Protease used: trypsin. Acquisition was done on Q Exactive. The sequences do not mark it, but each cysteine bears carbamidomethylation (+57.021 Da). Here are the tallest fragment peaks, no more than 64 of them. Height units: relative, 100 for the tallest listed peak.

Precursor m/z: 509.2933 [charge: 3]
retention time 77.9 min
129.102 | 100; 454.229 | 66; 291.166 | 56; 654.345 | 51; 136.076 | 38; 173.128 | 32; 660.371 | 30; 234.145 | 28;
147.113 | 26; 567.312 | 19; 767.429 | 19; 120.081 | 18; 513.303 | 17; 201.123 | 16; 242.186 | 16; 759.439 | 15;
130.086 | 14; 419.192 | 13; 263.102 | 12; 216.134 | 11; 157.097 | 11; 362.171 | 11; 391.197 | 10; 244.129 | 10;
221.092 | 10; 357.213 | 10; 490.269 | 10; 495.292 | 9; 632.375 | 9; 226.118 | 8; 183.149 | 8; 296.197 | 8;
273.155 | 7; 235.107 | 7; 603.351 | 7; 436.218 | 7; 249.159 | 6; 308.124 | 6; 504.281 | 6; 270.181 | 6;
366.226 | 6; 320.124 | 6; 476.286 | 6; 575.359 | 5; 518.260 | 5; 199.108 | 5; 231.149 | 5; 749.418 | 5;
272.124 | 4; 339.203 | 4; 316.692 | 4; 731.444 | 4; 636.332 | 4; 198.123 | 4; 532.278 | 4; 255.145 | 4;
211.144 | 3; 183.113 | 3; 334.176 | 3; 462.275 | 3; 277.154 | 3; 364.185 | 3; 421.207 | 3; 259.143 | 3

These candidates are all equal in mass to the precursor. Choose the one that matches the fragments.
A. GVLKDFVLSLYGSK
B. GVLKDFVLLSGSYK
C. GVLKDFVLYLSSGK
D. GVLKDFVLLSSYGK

A fits best. Matched b and y ions by option: 12 for A, 10 for B, 9 for C and 9 for D.

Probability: 99%
Fragment ions: y1 = 147.113, y2 = 234.145, y3 = 291.166, y4 = 454.229, y5 = 567.312, y6 = 654.345, y7 = 767.429, b2 = 157.097, b3 = 270.181, b5 = 513.303, b6 = 660.371, b7 = 759.439, y1-NH3 = 130.086, y2-H2O = 216.134, y3-H2O = 273.155, y4-H2O = 436.218, y6-H2O = 636.332, y7-H2O = 749.418, b5-H2O = 495.292, a2 = 129.102, a3 = 242.186, a6 = 632.375, a7 = 731.444, internal-LS-CO = 173.128, internal-LS-H2O = 183.113, internal-LS = 201.123, internal-YG = 221.092, internal-DF-CO = 235.107, internal-KD = 244.129, internal-LY-CO = 249.159, internal-DF = 263.102, internal-LY = 277.154, internal-YGS = 308.124, internal-LYG = 334.176, internal-LKD = 357.213, internal-DFV = 362.171, internal-SLY = 364.185, internal-KDF = 391.197, internal-SLYG = 421.207, internal-KDFV = 490.269, internal-LKDF = 504.281, immonium F = 120.081, immonium Y = 136.076